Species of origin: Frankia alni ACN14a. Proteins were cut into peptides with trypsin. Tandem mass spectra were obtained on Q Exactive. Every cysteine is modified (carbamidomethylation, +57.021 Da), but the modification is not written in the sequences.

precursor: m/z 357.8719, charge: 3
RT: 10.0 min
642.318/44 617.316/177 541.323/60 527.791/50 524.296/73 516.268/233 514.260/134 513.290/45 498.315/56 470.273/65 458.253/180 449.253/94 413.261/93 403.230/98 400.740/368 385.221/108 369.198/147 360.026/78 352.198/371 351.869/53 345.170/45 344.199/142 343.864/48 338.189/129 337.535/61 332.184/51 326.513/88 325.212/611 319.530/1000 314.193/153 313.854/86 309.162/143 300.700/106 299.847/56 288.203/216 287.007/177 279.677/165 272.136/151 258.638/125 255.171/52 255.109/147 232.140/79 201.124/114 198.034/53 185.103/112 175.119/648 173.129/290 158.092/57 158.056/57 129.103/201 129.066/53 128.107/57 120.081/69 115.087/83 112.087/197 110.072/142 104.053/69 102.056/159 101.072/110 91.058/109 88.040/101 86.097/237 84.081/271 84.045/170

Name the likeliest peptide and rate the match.
DRLEQVRR, 99%

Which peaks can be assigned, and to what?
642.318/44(b5) 617.316/177(?) 541.323/60(y4-NH3) 527.791/50(?) 524.296/73(?) 516.268/233(?) 514.260/134(b4) 513.290/45(?) 498.315/56(?) 470.273/65(y7-NH3++) 458.253/180(?) 449.253/94(b7++) 413.261/93(y3-NH3) 403.230/98(?) 400.740/368(y6++) 385.221/108(b3) 369.198/147(?) 360.026/78(?) 352.198/371(precursor-NH3+++) 351.869/53(precursor-H2O+++) 345.170/45(?) 344.199/142(y5++) 343.864/48(?) 338.189/129(?) 337.535/61(?) 332.184/51(?) 326.513/88(?) 325.212/611(?) 319.530/1000(y7+++) 314.193/153(y2-NH3) 313.854/86(?) 309.162/143(?) 300.700/106(?) 299.847/56(?) 288.203/216(?) 287.007/177(?) 279.677/165(y4++) 272.136/151(b2) 258.638/125(?) 255.171/52(?) 255.109/147(b2-NH3) 232.140/79(?) 201.124/114(?) 198.034/53(?) 185.103/112(?) 175.119/648(y1) 173.129/290(?) 158.092/57(y1-NH3) 158.056/57(?) 129.103/201(?) 129.066/53(?) 128.107/57(?) 120.081/69(?) 115.087/83(?) 112.087/197(imm. R-NH3) 110.072/142(?) 104.053/69(?) 102.056/159(imm. E) 101.072/110(imm. Q) 91.058/109(?) 88.040/101(a1) 86.097/237(imm. L/I) 84.081/271(?) 84.045/170(imm. E-H2O)